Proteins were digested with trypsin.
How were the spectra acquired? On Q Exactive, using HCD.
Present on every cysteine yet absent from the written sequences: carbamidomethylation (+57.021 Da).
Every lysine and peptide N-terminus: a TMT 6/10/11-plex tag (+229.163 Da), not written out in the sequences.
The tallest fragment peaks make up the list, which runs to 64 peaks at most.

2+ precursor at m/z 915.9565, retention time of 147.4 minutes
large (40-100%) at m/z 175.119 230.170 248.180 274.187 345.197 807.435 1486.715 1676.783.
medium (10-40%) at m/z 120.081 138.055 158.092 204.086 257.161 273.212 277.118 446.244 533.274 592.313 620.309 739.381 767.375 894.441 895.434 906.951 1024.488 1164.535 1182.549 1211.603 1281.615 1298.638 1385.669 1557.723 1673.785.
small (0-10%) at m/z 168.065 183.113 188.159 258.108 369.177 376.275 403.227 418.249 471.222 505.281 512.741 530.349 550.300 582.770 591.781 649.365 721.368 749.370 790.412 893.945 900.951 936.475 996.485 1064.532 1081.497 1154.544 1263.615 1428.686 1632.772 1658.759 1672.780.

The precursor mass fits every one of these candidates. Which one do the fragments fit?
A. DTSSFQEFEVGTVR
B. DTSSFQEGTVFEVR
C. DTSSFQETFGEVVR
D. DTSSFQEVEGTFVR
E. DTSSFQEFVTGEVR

DTSSFQEGTVFEVR, option B. Compare the matched b and y ions: 17 for A, 23 for B, 17 for C, 17 for D and 19 for E.

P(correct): 99%
Peak annotations: 120.081 imm. F, 158.092 y1-NH3, 175.119 y1, 230.170 intact tag, 257.161 y2-NH3, 258.108 internal-QE, 274.187 y2, 277.118 internal-FE, 345.197 b1, 403.227 y3, 418.249 a2, 446.244 b2, 505.281 a3, 533.274 b3, 550.300 y4, 592.313 a4, 620.309 b4, 649.365 y5, 739.381 a5, 749.370 b5-H2O, 767.375 b5, 790.412 y7-NH3, 807.435 y7, 895.434 b6, 906.951 parent-H2O 2+, 936.475 y8, 1064.532 y9, 1081.497 b8, 1154.544 a9, 1164.535 b9-H2O, 1182.549 b9, 1211.603 y10, 1263.615 b10-H2O, 1281.615 b10, 1298.638 y11, 1385.669 y12, 1428.686 b11, 1486.715 y13, 1557.723 b12